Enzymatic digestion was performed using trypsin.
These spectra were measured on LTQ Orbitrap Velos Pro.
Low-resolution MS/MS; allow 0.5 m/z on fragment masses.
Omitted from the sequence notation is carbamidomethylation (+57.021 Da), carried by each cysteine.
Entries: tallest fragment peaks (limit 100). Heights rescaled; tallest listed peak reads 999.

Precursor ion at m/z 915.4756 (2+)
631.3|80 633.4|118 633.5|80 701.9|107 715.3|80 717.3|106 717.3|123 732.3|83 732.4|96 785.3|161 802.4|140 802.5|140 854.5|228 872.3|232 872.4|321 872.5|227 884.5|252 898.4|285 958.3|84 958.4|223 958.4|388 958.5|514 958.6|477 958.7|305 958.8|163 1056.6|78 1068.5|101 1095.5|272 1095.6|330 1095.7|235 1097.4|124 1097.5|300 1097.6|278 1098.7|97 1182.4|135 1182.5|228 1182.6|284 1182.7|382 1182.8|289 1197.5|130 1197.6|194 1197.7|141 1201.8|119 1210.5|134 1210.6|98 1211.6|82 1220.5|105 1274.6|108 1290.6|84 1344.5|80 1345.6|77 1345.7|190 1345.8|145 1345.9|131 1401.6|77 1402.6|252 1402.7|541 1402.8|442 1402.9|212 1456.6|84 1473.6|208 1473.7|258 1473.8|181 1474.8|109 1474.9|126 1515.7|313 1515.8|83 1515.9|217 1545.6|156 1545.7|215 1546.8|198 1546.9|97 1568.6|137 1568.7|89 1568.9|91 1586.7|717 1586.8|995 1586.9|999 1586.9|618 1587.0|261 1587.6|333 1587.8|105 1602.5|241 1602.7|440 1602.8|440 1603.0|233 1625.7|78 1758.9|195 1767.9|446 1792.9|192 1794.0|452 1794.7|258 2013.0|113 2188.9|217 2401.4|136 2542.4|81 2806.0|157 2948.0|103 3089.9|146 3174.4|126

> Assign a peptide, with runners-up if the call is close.
NLSLGYSHPVEFEIPK
Assignment confidence: 0.99

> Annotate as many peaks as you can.
631.3 -> b6-17, 633.4 -> y5, 701.9 -> y12(2+), 717.3 -> b7-18, 854.5 -> b8-18, 872.4 -> b8, 958.5 -> y8, 1068.5 -> b10, 1095.6 -> y9, 1182.7 -> y10, 1197.6 -> b11, 1344.5 -> b12, 1345.7 -> y11, 1402.7 -> y12, 1456.6 -> b13-17, 1473.7 -> b13, 1515.7 -> y13, 1568.9 -> b14-18, 1586.9 -> b14, 1602.7 -> y14

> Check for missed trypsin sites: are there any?
Missed cleavages: none.